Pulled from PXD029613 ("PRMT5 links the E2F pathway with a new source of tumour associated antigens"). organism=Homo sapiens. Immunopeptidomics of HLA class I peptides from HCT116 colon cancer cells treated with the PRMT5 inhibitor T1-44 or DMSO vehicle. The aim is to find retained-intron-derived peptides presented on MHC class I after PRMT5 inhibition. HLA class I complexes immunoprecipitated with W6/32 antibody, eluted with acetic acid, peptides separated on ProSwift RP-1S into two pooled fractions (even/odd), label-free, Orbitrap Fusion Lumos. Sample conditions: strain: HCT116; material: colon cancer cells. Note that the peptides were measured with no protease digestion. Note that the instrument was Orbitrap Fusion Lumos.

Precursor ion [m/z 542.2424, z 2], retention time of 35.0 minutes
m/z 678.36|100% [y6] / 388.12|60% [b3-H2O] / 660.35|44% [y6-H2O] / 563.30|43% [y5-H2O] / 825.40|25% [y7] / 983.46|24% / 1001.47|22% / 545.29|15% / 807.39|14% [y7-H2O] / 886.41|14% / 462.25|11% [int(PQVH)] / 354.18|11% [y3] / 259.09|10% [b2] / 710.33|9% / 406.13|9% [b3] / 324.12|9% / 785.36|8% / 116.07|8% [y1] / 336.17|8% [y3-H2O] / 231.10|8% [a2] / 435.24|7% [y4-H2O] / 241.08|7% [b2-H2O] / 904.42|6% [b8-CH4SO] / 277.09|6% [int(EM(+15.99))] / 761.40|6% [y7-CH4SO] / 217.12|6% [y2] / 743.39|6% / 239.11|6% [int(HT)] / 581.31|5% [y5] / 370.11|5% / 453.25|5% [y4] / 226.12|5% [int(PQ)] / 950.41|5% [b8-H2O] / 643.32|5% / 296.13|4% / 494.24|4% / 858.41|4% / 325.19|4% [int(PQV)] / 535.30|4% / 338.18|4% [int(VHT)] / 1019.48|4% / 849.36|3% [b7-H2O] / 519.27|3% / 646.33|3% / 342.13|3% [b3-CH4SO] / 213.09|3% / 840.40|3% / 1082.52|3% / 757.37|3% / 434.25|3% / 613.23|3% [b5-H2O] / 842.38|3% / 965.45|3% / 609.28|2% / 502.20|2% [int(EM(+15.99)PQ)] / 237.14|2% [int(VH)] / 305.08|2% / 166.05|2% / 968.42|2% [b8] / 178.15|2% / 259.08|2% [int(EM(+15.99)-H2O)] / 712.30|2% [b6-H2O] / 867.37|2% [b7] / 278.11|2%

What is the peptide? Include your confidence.
EEM(+15.99)PQVHTP, probability 99%

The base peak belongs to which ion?
The ion at m/z 678.36 is y6, corresponding to the last 6 residues (PQVHTP), charge 1+.

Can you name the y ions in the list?
y1, y2, y3, y4, y5, y6 and y7.

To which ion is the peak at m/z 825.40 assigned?
m/z 825.40 is assigned as y7, that is, the last 7 residues (MPQVHTP), charge 1+.

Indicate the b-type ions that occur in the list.
b2, b3, b7 and b8.